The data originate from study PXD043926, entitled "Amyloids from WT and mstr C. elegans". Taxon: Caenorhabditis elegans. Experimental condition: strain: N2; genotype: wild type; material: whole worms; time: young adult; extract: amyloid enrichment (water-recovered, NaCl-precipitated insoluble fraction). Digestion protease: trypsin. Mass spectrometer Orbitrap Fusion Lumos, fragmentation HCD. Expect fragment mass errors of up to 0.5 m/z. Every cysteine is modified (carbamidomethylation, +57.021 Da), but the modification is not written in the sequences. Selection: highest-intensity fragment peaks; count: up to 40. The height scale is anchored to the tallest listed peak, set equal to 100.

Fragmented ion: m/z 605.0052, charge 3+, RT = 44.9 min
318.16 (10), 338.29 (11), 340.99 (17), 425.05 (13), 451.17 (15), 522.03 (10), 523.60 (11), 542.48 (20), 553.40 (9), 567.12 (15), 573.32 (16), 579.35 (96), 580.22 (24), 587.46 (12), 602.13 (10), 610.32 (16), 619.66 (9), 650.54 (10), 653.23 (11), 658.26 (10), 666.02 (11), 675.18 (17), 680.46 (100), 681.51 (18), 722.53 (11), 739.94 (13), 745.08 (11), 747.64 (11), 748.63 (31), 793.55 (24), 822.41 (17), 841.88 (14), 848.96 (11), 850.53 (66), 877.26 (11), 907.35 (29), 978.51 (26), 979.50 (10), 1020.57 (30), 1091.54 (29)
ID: LGFFEKIANLTGALYR (confidence 0.99)
Calculated monoisotopic mass: 1811.9934 Da | Mass error: +0.2 ppm | Bonds covered: 13 of 15 | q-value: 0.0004 | Protein: Probable ATP synthase subunit g 2, mitochondrial (asg-2, Q18803) | Residues: 6-21 | Taxon: Caenorhabditis elegans | Residues whose order the peaks leave open: G12-A13, Y15-R16
Fragment annotation: 338.29 y2 | 451.17 y3 | 579.35 y5 | 680.46 y6 | 793.55 y7 | 907.35 y8 | 978.51 y9 | 1091.54 y10 | 610.32 y11++ | 675.18 y12++ | 748.63 y13++ | 822.41 y14++ | 850.53 y15++ | 318.16 b3 | 722.53 b6 | 1020.57 b9 | 666.02 y12-H2O++ | 580.22 y5 iso1 | 681.51 y6 iso1 | 979.50 y9 iso1